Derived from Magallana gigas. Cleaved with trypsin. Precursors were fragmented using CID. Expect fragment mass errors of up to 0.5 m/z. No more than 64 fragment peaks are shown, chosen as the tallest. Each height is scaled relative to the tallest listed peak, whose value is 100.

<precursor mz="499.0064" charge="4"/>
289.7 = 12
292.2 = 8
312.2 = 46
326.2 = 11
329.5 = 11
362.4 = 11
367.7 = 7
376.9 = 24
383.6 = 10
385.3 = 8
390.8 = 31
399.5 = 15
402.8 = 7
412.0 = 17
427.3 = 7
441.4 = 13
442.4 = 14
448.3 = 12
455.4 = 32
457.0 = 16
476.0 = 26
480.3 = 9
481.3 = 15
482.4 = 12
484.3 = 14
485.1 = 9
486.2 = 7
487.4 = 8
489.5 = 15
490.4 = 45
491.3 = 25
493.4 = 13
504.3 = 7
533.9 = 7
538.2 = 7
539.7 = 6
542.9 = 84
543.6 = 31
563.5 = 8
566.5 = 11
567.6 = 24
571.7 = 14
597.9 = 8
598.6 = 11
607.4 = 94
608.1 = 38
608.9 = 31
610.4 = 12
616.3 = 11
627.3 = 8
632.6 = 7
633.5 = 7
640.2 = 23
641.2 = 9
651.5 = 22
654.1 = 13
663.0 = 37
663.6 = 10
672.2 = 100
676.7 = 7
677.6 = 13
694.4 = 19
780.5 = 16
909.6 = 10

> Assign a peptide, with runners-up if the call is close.
FKDIFEEVYQQGYKAK (prob. 99%)

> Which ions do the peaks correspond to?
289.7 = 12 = unassigned
292.2 = 8 = unassigned
312.2 = 46 = unassigned
326.2 = 11 = b5++
329.5 = 11 = unassigned
362.4 = 11 = unassigned
367.7 = 7 = unassigned
376.9 = 24 = unassigned
383.6 = 10 = unassigned
385.3 = 8 = unassigned
390.8 = 31 = b6++
399.5 = 15 = unassigned
402.8 = 7 = unassigned
412.0 = 17 = y7++
427.3 = 7 = unassigned
441.4 = 13 = unassigned
442.4 = 14 = unassigned
448.3 = 12 = unassigned
455.4 = 32 = b7++
457.0 = 16 = unassigned
476.0 = 26 = unassigned
480.3 = 9 = unassigned
481.3 = 15 = unassigned
482.4 = 12 = unassigned
484.3 = 14 = unassigned
485.1 = 9 = unassigned
486.2 = 7 = unassigned
487.4 = 8 = unassigned
489.5 = 15 = unassigned
490.4 = 45 = unassigned
491.3 = 25 = unassigned
493.4 = 13 = y8++
504.3 = 7 = b4
533.9 = 7 = y9-H2O++
538.2 = 7 = unassigned
539.7 = 6 = unassigned
542.9 = 84 = y9++
543.6 = 31 = unassigned
563.5 = 8 = unassigned
566.5 = 11 = y5
567.6 = 24 = unassigned
571.7 = 14 = unassigned
597.9 = 8 = unassigned
598.6 = 11 = unassigned
607.4 = 94 = y10++
608.1 = 38 = unassigned
608.9 = 31 = unassigned
610.4 = 12 = unassigned
616.3 = 11 = unassigned
627.3 = 8 = unassigned
632.6 = 7 = unassigned
633.5 = 7 = b5-H2O
640.2 = 23 = unassigned
641.2 = 9 = unassigned
651.5 = 22 = b5
654.1 = 13 = unassigned
663.0 = 37 = unassigned
663.6 = 10 = unassigned
672.2 = 100 = y11++
676.7 = 7 = unassigned
677.6 = 13 = unassigned
694.4 = 19 = y6
780.5 = 16 = b6
909.6 = 10 = b7

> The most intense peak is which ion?
The m/z 672.2 peak is y11++, meaning the last 11 residues (EEVYQQGYKAK), charge 2+.

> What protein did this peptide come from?
Isocitrate dehydrogenase [NADP] (Q5QGY7), residues 264 to 279; the same sequence is also encoded elsewhere (other genes: 8).

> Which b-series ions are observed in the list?
b4, b5, b6 and b7.

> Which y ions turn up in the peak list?
y5, y6, y7, y8, y9, y10 and y11.